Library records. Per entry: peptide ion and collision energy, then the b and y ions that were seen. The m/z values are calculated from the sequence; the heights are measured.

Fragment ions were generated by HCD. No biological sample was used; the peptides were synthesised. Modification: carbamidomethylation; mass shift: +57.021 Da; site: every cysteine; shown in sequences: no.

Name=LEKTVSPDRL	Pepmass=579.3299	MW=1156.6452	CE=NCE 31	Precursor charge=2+
m/z,相対強度,帰属
132.1019,20,y1
243.1339,160,b2
288.2030,140,y2
371.2289,120,b3
458.2665,1000,y8(2+)
472.2766,200,b4
500.2827,230,y4
513.7825,200,b9(2+)
522.7878,260,y9(2+)
571.3450,100,b5
587.3148,680,y5
658.3770,40,b6
686.3832,580,y6
787.4308,1000,y7
915.5258,340,y8
1044.5684,40,y9

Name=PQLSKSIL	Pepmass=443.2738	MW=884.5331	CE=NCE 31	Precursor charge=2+
m/z,相対強度,帰属
132.1019,360,y1
226.1186,1000,b2
245.1860,130,y2
321.1845,140,b6(2+)
339.2027,260,b3
377.7265,150,b7(2+)
426.2347,180,b4
460.3130,150,y4
547.3450,290,y5
554.3297,110,b5
641.3617,240,b6
660.4291,310,y6
754.4457,110,b7
788.4876,140,y7

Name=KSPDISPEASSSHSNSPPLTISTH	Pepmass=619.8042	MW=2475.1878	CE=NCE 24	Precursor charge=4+
m/z,相対強度,帰属
156.0768,189,y1
216.1343,19,b2
257.1244,38,y2
279.6477,57,y5(2+)
314.6687,57,b6(2+)
344.1565,151,y3
363.1951,19,b7(2+)
384.7162,57,y7(2+)
427.7163,19,b8(2+)
428.2140,38,b4
433.2425,453,y8(2+)
457.2405,132,y4
463.2349,38,b9(2+)
476.7585,19,y9(2+)
506.7509,19,b10(2+)
537.9130,132,b16(3+)
541.2980,113,b5
558.2882,434,y5
570.2639,113,b17(3+)
602.6149,76,b18(3+)
616.9623,490,y18(3+)
628.3301,264,b6
640.3096,38,b19(3+)
645.9730,57,y19(3+)
662.3124,19,b13(2+)
671.3723,132,y6
673.9921,38,b20(3+)
689.3415,19,y13(2+)
732.8575,38,y14(2+)
754.3608,38,y22(3+)
762.8499,57,b15(2+)
768.4250,302,y7
776.3735,132,y15(2+)
783.3715,19,y23(3+)
806.3659,1000,b16(2+)
811.8921,189,y16(2+)
854.4254,76,b8
854.8923,57,b17(2+)
865.4778,38,y8
876.4134,38,y17(2+)
924.9398,94,y18(2+)
959.9607,94,b19(2+)
1010.4846,38,b20(2+)

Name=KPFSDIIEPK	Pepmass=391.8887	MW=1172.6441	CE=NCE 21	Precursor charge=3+
m/z,相対強度,帰属
147.1128,40,y1
226.1550,100,b2
243.6497,180,y4(2+)
244.1656,570,y2
288.1448,30,b5(2+)
300.1918,40,y5(2+)
373.2082,170,y3
460.2554,40,b4
486.2922,760,y4
575.2824,1000,b5
599.3763,70,y5
688.3665,450,b6
714.4033,10,y6
801.4505,30,b7

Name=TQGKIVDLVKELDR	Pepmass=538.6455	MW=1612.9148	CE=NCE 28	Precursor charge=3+
m/z,相対強度,帰属
175.1190,192,y1
202.1186,38,y3(2+)
230.1135,397,b2
287.1350,51,b3
290.1459,26,y2
330.6874,256,y5(2+)
371.7083,26,b7(2+)
380.2216,90,y6(2+)
403.2299,77,y3
415.2299,26,b4
428.2504,64,b8(2+)
436.7636,333,y7(2+)
494.2771,51,y8(2+)
528.3140,38,b5
532.2725,321,y4
543.8113,103,y9(2+)
600.3533,244,y10(2+)
606.3533,26,b11(2+)
627.3824,26,b6
660.3675,321,y5
664.4008,77,y11(2+)
692.9116,1000,y12(2+)
720.4089,77,b13(2+)
742.4094,128,b7
756.9409,26,y13(2+)
759.4359,64,y6
855.4935,90,b8
872.5200,26,y7
954.5618,64,b9
987.5469,38,y8
1086.6154,26,y9

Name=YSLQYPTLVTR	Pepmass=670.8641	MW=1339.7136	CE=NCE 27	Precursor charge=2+
m/z,相対強度,帰属
175.1190,20,y1
251.1026,140,b2
276.1666,50,y2
343.7134,30,y6(2+)
364.1867,30,b3
375.2350,40,y3
425.2451,30,y7(2+)
488.3191,20,y4
489.2744,30,y8(2+)
492.2453,180,b4
545.8164,50,y9(2+)
589.3668,30,y5
655.3086,80,b5
686.4196,1000,y6
849.4828,580,y7
977.5414,240,y8
1090.6255,60,y9
1177.6576,40,y10

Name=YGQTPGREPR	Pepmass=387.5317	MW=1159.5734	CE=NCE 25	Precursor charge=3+
m/z,相対強度,帰属
221.0921,50,b2
272.1717,190,y2
356.1985,80,y6(2+)
406.7223,110,y7(2+)
470.7516,220,y8(2+)
499.2623,1000,y9(2+)

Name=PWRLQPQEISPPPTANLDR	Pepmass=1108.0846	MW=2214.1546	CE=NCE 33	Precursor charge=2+
m/z,相対強度,帰属
175.1190,1000,y1
440.2405,167,b3
681.3831,333,b5
980.5160,333,y9
1035.5370,333,b8
1180.6321,167,y11
1235.6531,167,b10
1534.7860,167,y14

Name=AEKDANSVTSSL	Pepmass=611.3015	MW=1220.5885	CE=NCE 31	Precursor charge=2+
m/z,相対強度,帰属
132.1019,330,y1
201.0870,120,b2
219.1339,1000,y2
306.1660,190,y3
329.1819,20,b3
358.6641,80,b7(2+)
407.2137,140,y4
408.1983,110,b8(2+)
444.2089,160,b4
458.7222,220,b9(2+)
515.2460,100,b5
593.3141,40,y6
629.2889,170,b6
716.3210,470,b7
815.3893,330,b8
916.4371,190,b9
1003.4691,90,b10
1021.5161,50,y10
1090.5011,60,b11

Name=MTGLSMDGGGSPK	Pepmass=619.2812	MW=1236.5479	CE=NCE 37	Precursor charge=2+
m/z,相対強度,帰属
147.1128,110,y1
233.0954,420,b2
244.1656,810,y2
290.1169,290,b3
331.1976,190,y3
388.2191,60,y4
445.2405,110,y5
502.2620,620,y6
617.2889,400,y7
748.3294,360,y8
835.3615,1000,y9
948.4455,110,y10
1005.4670,480,y11
1106.5146,180,y12